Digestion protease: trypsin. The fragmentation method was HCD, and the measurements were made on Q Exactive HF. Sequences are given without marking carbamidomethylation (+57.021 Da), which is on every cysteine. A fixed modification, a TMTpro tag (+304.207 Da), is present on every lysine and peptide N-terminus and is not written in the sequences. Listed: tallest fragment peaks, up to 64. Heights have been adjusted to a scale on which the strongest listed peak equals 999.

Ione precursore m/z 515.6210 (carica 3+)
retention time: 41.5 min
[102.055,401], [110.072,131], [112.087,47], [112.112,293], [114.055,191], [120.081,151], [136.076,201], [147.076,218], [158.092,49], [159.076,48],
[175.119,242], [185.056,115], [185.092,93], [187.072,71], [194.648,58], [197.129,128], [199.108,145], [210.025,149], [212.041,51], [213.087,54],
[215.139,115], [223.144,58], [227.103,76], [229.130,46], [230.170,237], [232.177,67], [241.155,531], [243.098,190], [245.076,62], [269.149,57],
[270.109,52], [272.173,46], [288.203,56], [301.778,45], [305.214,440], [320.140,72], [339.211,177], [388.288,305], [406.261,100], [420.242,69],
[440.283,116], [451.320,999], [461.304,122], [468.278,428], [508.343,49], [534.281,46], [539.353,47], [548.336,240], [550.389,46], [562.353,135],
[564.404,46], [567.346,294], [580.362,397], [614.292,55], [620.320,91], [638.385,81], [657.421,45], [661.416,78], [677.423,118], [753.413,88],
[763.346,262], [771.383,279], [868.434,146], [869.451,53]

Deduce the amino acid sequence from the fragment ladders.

Precursor neutral mass is 1543.841 Da (m/z 515.6210, charge state 3+).

Series: b; read from: N-terminus; start: a proton (1.007):
b1 468.278: +467.271 = Y with the terminal +304.21
b2 567.346: +99.068 = V
b3 638.385: +71.039 = A
b4 753.413: +115.028 = D
b5 868.434: +115.021 = D
Spacing between the final b ion and MH+ minus water: 658.40 = a stretch that the mass alone does not identify

What the steps support is YVADD[658.40 Da]; they leave the rest open.

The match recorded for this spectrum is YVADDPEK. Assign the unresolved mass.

Gap 658.40 -> PEK(+304.21) (658.397)
The whole peptide comes to 1543.838 Da, against 1543.841 measured.

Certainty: 99%
What each peak is: y(1) at 451.320; y(2) at 580.362; y(3)(2+) at 339.211; b(1) at 468.278; b(2) at 567.346; b(3) at 638.385; b(4) at 753.413; b(5) at 868.434; y(2)-H2O at 562.353; a(1) at 440.283; a(2) at 539.353; immonium E at 102.055; immonium Y at 136.076; intact tag at 305.214